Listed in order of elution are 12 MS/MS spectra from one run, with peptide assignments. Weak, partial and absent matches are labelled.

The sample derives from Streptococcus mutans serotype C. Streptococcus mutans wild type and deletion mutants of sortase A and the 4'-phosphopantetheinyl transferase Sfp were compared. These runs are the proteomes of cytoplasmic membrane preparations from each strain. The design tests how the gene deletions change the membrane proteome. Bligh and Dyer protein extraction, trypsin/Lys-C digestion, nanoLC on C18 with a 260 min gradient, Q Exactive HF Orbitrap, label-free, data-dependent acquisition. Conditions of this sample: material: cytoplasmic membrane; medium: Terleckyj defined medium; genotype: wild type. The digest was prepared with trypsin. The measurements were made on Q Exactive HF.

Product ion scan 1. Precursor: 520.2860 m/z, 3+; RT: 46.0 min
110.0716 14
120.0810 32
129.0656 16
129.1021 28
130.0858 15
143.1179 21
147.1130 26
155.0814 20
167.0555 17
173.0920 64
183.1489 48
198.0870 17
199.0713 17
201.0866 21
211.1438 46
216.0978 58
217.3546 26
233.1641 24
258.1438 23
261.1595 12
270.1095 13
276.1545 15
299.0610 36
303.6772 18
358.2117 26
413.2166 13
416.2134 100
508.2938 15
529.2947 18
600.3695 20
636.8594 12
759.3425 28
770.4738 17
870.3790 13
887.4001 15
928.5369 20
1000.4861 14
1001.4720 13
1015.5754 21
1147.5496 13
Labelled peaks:
147.11 → y1+
416.21 → y4+
529.29 → y5+
770.47 → y7+
928.54 → y9+
1015.58 → y10+
508.29 → y10++
636.86 → y13++
216.10 → b2+
129.10 → y1-H2O+
130.09 → y1-NH3+
198.09 → b2-H2O+
199.07 → b2-NH3+
270.11 → b3-NH3+
258.14 → internal-SGL
Suggested sequence: TNASGLSGTLKIPGDK
Confidence in the match: 0.99
PTMs: none | Explained intensity: 41% | Bond coverage: 8 of 15 | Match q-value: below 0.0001 | Source protein: 3-phosphoshikimate 1-carboxyvinyltransferase (aroA, Q8DUV8) | Taxon: Streptococcus mutans | Neutral mass: 1557.836 Da

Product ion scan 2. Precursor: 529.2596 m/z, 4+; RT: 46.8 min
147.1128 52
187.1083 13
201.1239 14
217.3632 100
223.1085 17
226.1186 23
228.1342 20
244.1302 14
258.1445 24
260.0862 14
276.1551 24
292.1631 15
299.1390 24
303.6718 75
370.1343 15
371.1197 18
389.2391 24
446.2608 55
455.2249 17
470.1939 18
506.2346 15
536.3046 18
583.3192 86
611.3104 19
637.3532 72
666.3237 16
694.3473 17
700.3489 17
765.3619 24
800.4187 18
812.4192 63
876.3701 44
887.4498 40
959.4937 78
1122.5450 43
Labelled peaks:
147.11 → y1+
276.16 → y2+
389.24 → y3+
446.26 → y4+
583.32 → y5+
292.16 → y5++
812.42 → y7+
959.49 → y8+
228.13 → b2+
258.14 → y2-H2O+
694.35 → y6-NH3+
244.13 → internal-DK
260.09 → internal-GSD
455.22 → internal-KYY
Suggested sequence: VQGSDVDKYYFTQHGLEK
Confidence in the match: 0.99
PTMs: none | Explained intensity: 44% | Bond coverage: 8 of 17 | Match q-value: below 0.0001 | Source protein: UDP-N-acetylmuramate--L-alanine ligase (murC, Q8DSP4) | Taxon: Streptococcus mutans | Neutral mass: 2113.009 Da

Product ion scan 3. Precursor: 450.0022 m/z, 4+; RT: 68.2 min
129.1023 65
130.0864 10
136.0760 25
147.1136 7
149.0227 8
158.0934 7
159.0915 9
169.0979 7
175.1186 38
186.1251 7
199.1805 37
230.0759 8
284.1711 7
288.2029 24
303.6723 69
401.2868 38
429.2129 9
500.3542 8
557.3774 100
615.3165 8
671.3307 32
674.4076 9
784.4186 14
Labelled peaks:
175.12 → y1+
288.20 → y2+
401.29 → y3+
500.35 → y4+
557.38 → y5+
671.33 → b6+
784.42 → b7+
158.09 → y1-NH3+
230.08 → internal-DN
Suggested sequence: KQLDEGIAGDNVGVLLR
Confidence in the match: 0.90
PTMs: none | Explained intensity: 49% | Bond coverage: 7 of 16 | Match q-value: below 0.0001 | Source protein: Elongation factor Tu (tuf, P72483) | Taxon: Streptococcus mutans | Neutral mass: 1795.980 Da

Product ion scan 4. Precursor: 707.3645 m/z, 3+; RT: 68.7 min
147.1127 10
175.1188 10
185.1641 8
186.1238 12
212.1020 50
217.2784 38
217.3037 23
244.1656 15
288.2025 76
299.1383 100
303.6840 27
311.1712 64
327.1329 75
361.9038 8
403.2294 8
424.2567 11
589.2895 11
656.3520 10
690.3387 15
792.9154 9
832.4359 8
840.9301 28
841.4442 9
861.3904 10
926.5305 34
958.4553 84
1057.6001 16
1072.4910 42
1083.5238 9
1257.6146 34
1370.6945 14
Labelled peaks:
175.12 → y1+
288.20 → y2+
403.23 → y3+
589.29 → y5+
690.34 → y6+
861.39 → y8+
958.46 → y9+
1072.49 → y10+
1257.61 → y12+
1370.69 → y13+
840.93 → y16++
327.13 → b2+
792.92 → b15-H2O++
299.14 → a2+
186.12 → internal-GK
212.10 → internal-PN
311.17 → internal-PNV
424.26 → internal-LPNV
Suggested sequence: YYLPNVIGKNPGNTADDLR
Confidence in the match: 0.99
PTMs: none | Explained intensity: 75% | Bond coverage: 12 of 18 | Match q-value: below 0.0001 | Source protein: Penicillin-binding protein PBP2X (pbp2x, A0AAX1K0V7) | Taxon: Streptococcus mutans | Neutral mass: 2119.072 Da

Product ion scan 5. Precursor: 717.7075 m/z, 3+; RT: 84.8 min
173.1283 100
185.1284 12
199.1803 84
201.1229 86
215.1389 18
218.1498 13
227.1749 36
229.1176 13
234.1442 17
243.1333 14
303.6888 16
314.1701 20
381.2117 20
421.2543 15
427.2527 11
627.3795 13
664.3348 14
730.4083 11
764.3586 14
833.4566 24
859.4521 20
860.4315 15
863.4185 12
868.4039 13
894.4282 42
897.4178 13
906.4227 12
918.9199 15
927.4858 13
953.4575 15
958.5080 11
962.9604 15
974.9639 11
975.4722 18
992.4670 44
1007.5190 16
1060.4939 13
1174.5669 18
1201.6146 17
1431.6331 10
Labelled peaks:
218.15 → y2+
730.41 → y7+
859.45 → y8+
229.12 → b2+
863.42 → b7+
992.47 → b8+
1174.57 → b10-H2O+
201.12 → a2+
Suggested sequence: DITTREFEVTVENDGIIAK selected as M+1
Confidence in the match: 0.90
PTMs: none | Explained intensity: 24% | Bond coverage: 6 of 18 | Neutral mass: 2150.101 Da (M+1 peak)

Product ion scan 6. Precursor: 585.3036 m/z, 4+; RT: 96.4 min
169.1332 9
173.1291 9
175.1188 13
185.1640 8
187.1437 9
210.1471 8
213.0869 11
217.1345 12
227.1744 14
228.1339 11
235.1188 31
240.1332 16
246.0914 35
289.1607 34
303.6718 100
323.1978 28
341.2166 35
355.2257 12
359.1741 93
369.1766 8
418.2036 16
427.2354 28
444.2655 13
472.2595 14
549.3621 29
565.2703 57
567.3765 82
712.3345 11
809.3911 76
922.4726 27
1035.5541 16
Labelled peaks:
175.12 → y1+
289.16 → y2+
418.20 → y3+
565.27 → y4+
712.33 → y5+
809.39 → y6+
922.47 → y7+
1035.55 → y8+
240.13 → b2-H2O+
369.18 → b3-H2O+
Suggested sequence: EKEFFTVTSPHLIPFFENR
Confidence in the match: 0.90
PTMs: none | Explained intensity: 32% | Bond coverage: 8 of 18 | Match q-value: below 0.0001 | Source protein: HD domain-containing protein (IGS65_004430, A0AAX1K4K8) | Taxon: Streptococcus mutans | Neutral mass: 2337.185 Da

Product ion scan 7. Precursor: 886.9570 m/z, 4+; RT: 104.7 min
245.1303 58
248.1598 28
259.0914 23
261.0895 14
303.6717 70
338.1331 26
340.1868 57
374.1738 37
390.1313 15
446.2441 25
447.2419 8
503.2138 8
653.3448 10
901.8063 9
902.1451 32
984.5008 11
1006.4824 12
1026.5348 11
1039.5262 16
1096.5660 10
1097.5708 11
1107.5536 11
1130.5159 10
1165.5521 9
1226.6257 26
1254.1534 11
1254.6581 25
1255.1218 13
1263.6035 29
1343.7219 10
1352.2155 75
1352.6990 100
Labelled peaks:
248.16 → y2+
653.34 → y5+
1039.53 → y9+
1263.60 → y11+
1254.15 → y22++
1352.22 → y24++
901.81 → y24+++
245.13 → b2+
374.17 → b3+
503.21 → b4+
259.09 → internal-EE
261.09 → internal-ME
340.19 → internal-PEL
390.13 → internal-MEE
1254.66 → y22++ 13C
Suggested sequence: IMEEPELPVSATC(cam)VRVPILFSHSEAVYIETK
Confidence in the match: 0.90
PTMs: carbamidomethylation on C13 | Explained intensity: 51% | Bond coverage: 9 of 30 | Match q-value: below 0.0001 | Source protein: Aspartate-semialdehyde dehydrogenase (asd, P10539) | Taxon: Streptococcus mutans | Neutral mass: 3543.799 Da

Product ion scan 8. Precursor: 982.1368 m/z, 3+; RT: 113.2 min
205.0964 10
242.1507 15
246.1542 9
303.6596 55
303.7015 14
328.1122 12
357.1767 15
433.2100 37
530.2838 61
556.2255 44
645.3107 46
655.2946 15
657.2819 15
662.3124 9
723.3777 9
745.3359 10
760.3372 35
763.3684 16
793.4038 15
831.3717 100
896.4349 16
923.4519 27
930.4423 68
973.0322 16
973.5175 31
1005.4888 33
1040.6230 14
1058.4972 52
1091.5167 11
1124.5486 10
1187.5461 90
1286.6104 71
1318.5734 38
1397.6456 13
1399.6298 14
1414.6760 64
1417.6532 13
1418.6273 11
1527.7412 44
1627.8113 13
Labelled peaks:
246.15 → y2+
530.28 → y4+
645.31 → y5+
760.34 → y6+
831.37 → y7+
930.44 → y8+
1058.50 → y9+
1187.55 → y10+
1286.61 → y11+
1414.68 → y12+
1527.74 → y13+
1091.52 → y19++
205.10 → b2+
433.21 → b4+
662.31 → b6+
763.37 → b7+
1318.57 → b12+
1417.65 → b13+
1397.65 → y12-NH3+
1399.63 → b13-H2O+
242.15 → internal-IQ
328.11 → internal-PDD
357.18 → internal-QVE
556.23 → internal-PDDID
655.29 → internal-PDDIDV
Suggested sequence: FGLDTQTPDDIDVIQVEQVADDFHAR
Confidence in the match: 0.99
PTMs: none | Explained intensity: 76% | Bond coverage: 16 of 25 | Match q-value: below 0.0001 | Source protein: tRNA pseudouridine synthase A (truA, Q8DWH1) | Taxon: Streptococcus mutans | Neutral mass: 2943.389 Da

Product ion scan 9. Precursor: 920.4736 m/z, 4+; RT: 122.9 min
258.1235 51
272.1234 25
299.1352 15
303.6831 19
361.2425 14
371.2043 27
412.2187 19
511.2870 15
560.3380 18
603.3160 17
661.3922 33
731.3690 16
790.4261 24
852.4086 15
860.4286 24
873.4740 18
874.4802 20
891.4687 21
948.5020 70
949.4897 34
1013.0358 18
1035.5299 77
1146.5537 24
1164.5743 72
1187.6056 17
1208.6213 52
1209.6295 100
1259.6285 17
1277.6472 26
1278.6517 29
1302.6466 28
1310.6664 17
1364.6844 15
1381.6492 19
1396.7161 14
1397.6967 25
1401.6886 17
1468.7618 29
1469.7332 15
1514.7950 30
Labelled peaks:
860.43 → y8+
1187.61 → y11+
1302.65 → y12+
1401.69 → y13+
1514.80 → y14+
1013.04 → y19++
Suggested sequence: VITETGLTTADEM(ox)LYPSNLVLVDDLVSYHAVGAR
Confidence in the match: 0.60
Competing matches: something unlisted, probability 0.40
Neutral mass: 3677.865 Da
Likely co-fragmented peptide: GVDFLAQGTLYTDVIESGTETAQTIK/3 at m/z 919.80, with b3+ 272.12, y3+ 361.24, y5+ 560.34, b7+ 731.37, y7+ 790.43, y8+ 891.47, y10+ 1035.53, y12+ 1277.65, b13+ 1381.65

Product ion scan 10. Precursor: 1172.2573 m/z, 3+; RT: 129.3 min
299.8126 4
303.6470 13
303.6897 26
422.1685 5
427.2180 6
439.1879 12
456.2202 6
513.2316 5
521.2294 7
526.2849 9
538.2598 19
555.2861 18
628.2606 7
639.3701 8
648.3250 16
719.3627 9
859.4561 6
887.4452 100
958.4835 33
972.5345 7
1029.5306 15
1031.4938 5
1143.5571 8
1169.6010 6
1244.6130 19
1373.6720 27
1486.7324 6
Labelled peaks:
648.33 → y6+
719.36 → y7+
887.45 → y9+
958.48 → y10+
1029.53 → y11+
1143.56 → y12+
1244.61 → y13+
1373.67 → y14+
1486.73 → y15+
456.22 → b5+
555.29 → b6+
439.19 → b5-NH3+
538.26 → b6-NH3+
427.22 → internal-PVTE
513.23 → internal-PAASAD
526.28 → internal-PVTEV
639.37 → internal-PVTEVI
Suggested sequence: GNGQVVPVTEVIGYIGSAGETIETNAAPAASADDLK
Confidence in the match: 0.90
PTMs: none | Explained intensity: 78% | Bond coverage: 11 of 35 | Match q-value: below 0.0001 | Source protein: Dihydrolipoyl dehydrogenase (adhD, Q8DWD4) | Taxon: Streptococcus mutans | Neutral mass: 3513.750 Da

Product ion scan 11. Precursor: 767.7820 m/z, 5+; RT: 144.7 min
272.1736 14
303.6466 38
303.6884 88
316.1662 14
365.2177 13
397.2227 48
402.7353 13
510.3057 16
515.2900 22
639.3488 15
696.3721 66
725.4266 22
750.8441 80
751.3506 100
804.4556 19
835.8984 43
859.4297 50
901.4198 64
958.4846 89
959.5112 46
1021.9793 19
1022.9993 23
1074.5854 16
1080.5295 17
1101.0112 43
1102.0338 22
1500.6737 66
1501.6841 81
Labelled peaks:
365.22 → y3+
1500.67 → y12+
750.84 → y12++
835.90 → y14++
901.42 → y15++
1021.98 → y18++
1101.01 → y20++
639.35 → b5+
316.17 → internal-AIM
397.22 → internal-PIW
510.31 → internal-IPIW
696.37 → internal-PIWIAD
751.35 → y12++ 13C
1501.68 → y12+ 13C
Suggested sequence: EIPIWIADYVLASYGTGAIMAVPAHDERDWEFAK
Confidence in the match: 0.60
Competing matches: something unlisted, probability 0.40
Neutral mass: 3833.874 Da

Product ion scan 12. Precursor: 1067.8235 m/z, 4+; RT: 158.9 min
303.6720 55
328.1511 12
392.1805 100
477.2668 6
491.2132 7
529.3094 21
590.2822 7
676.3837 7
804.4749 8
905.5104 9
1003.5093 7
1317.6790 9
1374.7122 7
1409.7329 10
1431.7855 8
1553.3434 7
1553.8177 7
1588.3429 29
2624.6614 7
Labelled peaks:
529.31 → y5+
676.38 → y6+
804.47 → y7+
905.51 → y8+
1409.73 → y12+
392.18 → b3+
328.15 → internal-PET
491.21 → internal-PETY
590.28 → internal-PETYV
Suggested sequence: LYDIPETYVAELNLNALEAALKSDLVFEDITKFPAVSR
Confidence in the match: 0.60
Competing matches: something unlisted, probability 0.40
Neutral mass: 4267.265 Da